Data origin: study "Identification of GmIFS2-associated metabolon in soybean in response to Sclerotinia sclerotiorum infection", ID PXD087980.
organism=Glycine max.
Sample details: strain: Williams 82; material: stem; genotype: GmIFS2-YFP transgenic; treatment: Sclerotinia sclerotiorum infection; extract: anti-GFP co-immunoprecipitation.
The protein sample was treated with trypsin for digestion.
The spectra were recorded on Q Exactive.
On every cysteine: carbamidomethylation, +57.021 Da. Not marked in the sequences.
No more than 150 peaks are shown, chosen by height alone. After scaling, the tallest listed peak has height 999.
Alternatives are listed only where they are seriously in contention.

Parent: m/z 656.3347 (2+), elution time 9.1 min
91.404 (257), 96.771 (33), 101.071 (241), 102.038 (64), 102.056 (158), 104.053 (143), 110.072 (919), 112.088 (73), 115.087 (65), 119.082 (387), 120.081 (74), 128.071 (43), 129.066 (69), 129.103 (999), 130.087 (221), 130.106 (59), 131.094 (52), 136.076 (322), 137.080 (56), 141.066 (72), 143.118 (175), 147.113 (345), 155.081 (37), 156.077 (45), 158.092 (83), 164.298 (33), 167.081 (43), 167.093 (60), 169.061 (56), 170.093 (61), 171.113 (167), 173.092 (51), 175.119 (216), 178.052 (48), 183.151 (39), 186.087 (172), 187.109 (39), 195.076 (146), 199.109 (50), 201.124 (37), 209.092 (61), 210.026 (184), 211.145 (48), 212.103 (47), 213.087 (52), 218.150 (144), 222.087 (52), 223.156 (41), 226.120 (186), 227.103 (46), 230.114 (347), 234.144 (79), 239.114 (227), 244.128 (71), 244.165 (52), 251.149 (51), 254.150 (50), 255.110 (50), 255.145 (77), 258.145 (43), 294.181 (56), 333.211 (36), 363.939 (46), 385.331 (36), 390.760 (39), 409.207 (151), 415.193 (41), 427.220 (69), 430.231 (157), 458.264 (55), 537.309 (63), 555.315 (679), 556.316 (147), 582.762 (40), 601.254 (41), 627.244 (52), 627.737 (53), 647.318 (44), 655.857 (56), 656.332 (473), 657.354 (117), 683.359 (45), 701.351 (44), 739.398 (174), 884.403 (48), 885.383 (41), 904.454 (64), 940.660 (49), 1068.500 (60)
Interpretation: TQNASAPSPPVDK
Est. probability: 0.99
Modified residues: none
Explained intensity: 38%
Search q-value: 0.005
Neutral mass: 1310.655 Da
Peak assignments: Imm-Q 101.07 | y1-18 129.10 | y1-17 130.09 | y1-18 isotope 130.11 | y1 147.11 | b2-18 212.10 | b2-17 213.09 | b2 230.11 | y2-18 244.13 | int PPV 294.18 | int PPVD 409.21 | b4 415.19 | y4 458.26 | y5-18 537.31 | y5 555.32 | y5 isotope 556.32 | parent^2 656.33 | y7 739.40